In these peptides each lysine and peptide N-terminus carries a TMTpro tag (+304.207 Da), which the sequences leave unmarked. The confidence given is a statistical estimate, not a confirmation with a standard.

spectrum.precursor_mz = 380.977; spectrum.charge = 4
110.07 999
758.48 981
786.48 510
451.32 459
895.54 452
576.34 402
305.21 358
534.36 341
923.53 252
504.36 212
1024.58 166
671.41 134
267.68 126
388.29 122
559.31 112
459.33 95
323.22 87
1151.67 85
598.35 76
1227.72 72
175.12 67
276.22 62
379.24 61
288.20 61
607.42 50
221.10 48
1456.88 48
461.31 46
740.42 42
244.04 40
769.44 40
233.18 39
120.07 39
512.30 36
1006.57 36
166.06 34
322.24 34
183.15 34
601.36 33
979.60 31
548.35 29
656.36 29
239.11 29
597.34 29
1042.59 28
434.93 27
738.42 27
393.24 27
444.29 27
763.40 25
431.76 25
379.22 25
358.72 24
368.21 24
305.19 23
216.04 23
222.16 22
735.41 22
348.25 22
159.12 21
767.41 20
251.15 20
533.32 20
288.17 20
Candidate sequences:
1. RDPLHM(ox)K	98%
Modified residues: oxidation on M6 | Explained intensity: 70% | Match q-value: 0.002 | Organism: Mus musculus | Precursor neutral mass: 1519.879 Da | Residues whose order the peaks leave open: R1-D2, P3-L4
Peak labels:
110.07 999 imm H
758.48 981 a4
786.48 510 b4
451.32 459 y1
895.54 452 a5
576.34 402 b2
305.21 358 cleaved tag
534.36 341 y2-CH4SO
923.53 252 b5
504.36 212 ?
1024.58 166 ?
671.41 134 y3-CH4SO
267.68 126 ?
388.29 122 ?
559.31 112 b2-NH3
459.33 95 ?
323.22 87 ?
1151.67 85 ?
598.35 76 y2
1227.72 72 ?
175.12 67 ?
276.22 62 ?
379.24 61 ?
288.20 61 ?
607.42 50 ?
221.10 48 ?
1456.88 48 ?
461.31 46 ?
740.42 42 ?
244.04 40 ?
769.44 40 b4-NH3
233.18 39 ?
120.07 39 ?
512.30 36 ?
1006.57 36 b6-CH4SO
166.06 34 ?
322.24 34 ?
183.15 34 ?
601.36 33 ?
979.60 31 ?
548.35 29 a2
656.36 29 b3-NH3
239.11 29 ?
597.34 29 ?
1042.59 28 ?
434.93 27 ?
738.42 27 ?
393.24 27 ?
444.29 27 ?
763.40 25 ?
431.76 25 ?
379.22 25 ?
358.72 24 ?
368.21 24 y3++
305.19 23 ?
216.04 23 ?
222.16 22 ?
735.41 22 y3
348.25 22 ?
159.12 21 ?
767.41 20 ?
251.15 20 ?
533.32 20 ?
288.17 20 ?

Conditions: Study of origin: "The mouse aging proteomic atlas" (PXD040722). Species of origin: Mus musculus. The sample: strain: C57BL/6J; genotype: wild type; mixed in run: ages 6, 15, 24 and 30 months. The sample was digested using trypsin. These spectra were measured on Orbitrap Fusion Lumos.